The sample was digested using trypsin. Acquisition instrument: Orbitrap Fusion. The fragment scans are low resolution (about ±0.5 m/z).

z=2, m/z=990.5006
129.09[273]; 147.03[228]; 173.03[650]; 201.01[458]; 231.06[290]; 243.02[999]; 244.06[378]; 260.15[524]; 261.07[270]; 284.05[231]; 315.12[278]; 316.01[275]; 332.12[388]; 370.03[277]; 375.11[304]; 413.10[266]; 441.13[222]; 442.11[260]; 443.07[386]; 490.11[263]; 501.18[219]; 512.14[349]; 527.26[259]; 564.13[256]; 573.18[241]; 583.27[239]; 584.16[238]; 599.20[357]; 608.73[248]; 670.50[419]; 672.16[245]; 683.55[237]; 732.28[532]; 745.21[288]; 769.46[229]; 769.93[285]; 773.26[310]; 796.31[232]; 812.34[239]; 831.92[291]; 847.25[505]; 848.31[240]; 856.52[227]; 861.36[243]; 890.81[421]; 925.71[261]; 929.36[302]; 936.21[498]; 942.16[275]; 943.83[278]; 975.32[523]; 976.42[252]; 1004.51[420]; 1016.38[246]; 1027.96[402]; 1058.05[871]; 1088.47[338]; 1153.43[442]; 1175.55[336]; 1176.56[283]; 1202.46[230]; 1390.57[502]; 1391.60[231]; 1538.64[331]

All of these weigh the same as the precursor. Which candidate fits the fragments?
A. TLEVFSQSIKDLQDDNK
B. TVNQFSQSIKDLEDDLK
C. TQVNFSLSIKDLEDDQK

Candidate B. Matching the b and y ions to the spectrum gives 11 for A, 16 for B and 5 for C.

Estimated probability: 99%
Annotation: 129.09 y1-H2O | 147.03 y1 | 173.03 a2 | 201.01 b2 | 243.02 y2-NH3 | 260.15 y2 | 315.12 b3 | 375.11 y3 | 443.07 b4 | 490.11 y4 | 573.18 b5-NH3 | 732.28 y6 | 769.46 y13++ | 847.25 y7 | 848.31 y7 iso1 | 890.81 y15++ | 975.32 y8 | 976.42 y8 iso1 | 1088.47 y9 | 1175.55 y10 | 1176.56 y10 iso1 | 1390.57 y12 | 1391.60 y12 iso1